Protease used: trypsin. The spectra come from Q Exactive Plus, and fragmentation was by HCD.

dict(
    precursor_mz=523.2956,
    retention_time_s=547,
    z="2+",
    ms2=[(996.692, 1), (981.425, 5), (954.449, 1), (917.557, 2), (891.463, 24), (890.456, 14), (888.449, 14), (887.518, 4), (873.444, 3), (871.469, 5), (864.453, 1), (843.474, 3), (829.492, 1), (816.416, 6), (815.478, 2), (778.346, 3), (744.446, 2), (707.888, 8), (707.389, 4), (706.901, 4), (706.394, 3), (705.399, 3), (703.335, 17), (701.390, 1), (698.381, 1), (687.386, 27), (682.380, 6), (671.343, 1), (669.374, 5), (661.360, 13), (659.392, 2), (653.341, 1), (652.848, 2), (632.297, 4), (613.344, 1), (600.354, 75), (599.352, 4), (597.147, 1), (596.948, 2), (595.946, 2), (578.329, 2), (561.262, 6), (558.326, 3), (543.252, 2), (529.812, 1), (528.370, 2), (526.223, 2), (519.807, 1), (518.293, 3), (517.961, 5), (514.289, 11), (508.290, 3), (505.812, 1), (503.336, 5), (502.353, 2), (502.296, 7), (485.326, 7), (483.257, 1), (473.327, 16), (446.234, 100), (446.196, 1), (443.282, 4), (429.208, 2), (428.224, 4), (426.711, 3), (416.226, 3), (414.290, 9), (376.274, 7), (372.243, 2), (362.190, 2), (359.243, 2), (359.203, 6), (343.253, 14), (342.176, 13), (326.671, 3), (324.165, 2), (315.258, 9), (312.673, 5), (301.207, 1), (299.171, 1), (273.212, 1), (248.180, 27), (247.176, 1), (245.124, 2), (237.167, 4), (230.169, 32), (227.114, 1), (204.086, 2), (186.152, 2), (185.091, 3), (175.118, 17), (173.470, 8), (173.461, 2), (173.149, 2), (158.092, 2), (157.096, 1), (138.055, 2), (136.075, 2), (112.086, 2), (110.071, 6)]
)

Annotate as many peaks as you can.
[(175.118, "y1 +R"), (359.203, "y3 +PS"), (446.234, "y4 +S"), (561.262, "y5 +N(deam)"), (632.297, "y6 +A"), (703.335, "y7 +A"), (343.253, "b1 +(tmt)-I"), (414.290, "b2 +A"), (485.326, "b3 +A"), (600.354, "b4 +N(deam)"), (687.386, "b5 +S"), (871.469, "b7 +PS"), (158.092, "y1-NH3"), (245.124, "y2-NH3"), (342.176, "y3-NH3"), (428.224, "y4-H2O"), (429.208, "y4-NH3"), (543.252, "y5-H2O"), (669.374, "b5-H2O"), (315.258, "a1"), (659.392, "a5"), (843.474, "a7"), (514.289, "p-H2O++"), (157.096, "int SP-CO"), (185.091, "int SP"), (112.086, "R-NH3 immonium"), (230.169, "whole tag")]

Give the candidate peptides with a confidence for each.
#1 (tmt)-IAAN(deam)SPSR, confident, 99%

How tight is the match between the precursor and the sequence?
The theoretical m/z is 523.2956, which gives an error of 0.0 ppm.

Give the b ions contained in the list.
b1, b2, b3, b4, b5 and b7.

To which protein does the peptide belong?
40S ribosomal protein S7 (CTHT_0021240, G0S8C4, Chaetomium thermophilum), residues 9 to 16.